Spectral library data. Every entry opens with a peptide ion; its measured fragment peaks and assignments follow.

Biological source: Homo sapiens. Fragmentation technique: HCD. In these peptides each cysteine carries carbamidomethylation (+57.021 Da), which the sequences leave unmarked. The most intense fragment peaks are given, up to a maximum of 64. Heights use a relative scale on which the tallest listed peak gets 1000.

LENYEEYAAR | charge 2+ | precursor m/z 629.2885
(110.072;23);
(136.076;103) imm. Y;
(142.264;12);
(147.074;12);
(147.112;12);
(149.170;14);
(169.098;25);
(175.106;17);
(175.119;131) y(1);
(186.966;17);
(215.138;621) a(2);
(223.155;26);
(226.080;20) int(EN-H2O);
(232.003;19);
(233.091;27);
(243.133;493) b(2);
(244.093;36) int(EN);
(246.156;41) y(2);
(250.117;192) int(NY-CO);
(255.020;95);
(256.002;19);
(263.522;22);
(273.029;45);
(274.013;28);
(278.113;40) int(NY);
(284.009;171);
(293.115;25) int(YE);
(315.040;51);
(317.192;131) y(3);
(357.176;170) b(3);
(389.139;27);
(390.129;33);
(401.709;27);
(407.153;47) int(ENY);
(455.966;33);
(471.988;44);
(479.969;34);
(480.254;300) y(4);
(492.248;38);
(496.990;159);
(504.214;22);
(506.983;24);
(507.969;48);
(536.201;32);
(591.289;32) y(5)-H2O;
(597.249;23);
(597.352;28);
(609.297;531) y(5);
(706.960;35);
(720.325;49) y(6)-H2O;
(738.338;723) y(6);
(901.401;465) y(7);
(911.385;32);
(998.420;223) y(8)-NH3;
(1015.446;1000) y(8);
(1026.417;29);
(1126.467;34) y(9)-H2O;
(1127.462;90) y(9)-NH3;
(1144.492;192) y(9);
(1145.474;36);
(1155.453;170)
Match confidence: 99%